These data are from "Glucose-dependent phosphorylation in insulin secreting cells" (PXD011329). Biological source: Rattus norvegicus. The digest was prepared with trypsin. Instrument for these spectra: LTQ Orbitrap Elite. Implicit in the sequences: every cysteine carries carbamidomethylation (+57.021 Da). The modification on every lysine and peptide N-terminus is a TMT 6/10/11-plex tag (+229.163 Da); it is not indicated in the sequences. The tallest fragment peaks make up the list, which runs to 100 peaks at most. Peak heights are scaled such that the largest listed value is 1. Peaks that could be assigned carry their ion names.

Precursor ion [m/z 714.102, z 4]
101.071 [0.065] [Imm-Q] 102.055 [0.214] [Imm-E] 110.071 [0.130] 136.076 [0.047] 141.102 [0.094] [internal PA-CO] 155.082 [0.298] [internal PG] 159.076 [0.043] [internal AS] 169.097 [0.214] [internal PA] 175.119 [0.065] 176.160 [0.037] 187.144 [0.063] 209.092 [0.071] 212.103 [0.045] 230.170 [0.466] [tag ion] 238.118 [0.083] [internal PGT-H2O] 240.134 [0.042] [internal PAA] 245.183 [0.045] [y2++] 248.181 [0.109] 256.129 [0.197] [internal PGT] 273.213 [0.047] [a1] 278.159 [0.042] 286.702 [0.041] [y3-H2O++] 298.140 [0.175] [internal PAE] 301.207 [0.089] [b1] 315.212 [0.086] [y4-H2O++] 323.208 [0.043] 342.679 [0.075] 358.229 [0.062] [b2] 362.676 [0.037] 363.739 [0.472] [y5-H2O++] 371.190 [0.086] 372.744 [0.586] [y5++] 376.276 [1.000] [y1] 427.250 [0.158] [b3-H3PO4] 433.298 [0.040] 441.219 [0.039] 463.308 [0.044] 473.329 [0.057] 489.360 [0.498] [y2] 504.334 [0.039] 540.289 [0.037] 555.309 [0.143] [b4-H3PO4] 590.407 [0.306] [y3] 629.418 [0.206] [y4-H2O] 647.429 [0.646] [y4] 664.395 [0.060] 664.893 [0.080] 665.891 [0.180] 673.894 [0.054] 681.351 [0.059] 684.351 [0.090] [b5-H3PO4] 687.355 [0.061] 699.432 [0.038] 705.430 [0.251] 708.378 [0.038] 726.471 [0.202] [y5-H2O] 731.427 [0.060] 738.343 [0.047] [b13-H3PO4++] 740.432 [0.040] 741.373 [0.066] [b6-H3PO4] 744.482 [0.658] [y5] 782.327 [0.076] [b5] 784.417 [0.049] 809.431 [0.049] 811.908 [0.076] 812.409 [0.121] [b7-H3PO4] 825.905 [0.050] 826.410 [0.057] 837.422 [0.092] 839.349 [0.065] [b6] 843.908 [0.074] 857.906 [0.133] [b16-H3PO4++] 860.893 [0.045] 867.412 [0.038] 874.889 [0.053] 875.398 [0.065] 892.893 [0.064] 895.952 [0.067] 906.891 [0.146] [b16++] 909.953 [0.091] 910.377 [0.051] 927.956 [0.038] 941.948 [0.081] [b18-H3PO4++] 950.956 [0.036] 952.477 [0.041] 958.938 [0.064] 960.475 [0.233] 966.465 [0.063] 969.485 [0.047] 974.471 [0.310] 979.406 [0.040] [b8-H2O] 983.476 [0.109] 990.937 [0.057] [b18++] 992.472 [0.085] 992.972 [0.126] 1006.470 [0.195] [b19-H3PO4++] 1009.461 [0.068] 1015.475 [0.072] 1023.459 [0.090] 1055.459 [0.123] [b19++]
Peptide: AGS[+79.9663]QEGASM[+15.9949]EGSRPAAPAEPGTLK
Posterior probability: 99%
Mods: phosphorylation on S3 and oxidation on M9
Molecular formula: C110[13C]8H196N31[15N]2O44PS
Matched intensity: 66%
Bonds covered: 11 of 23
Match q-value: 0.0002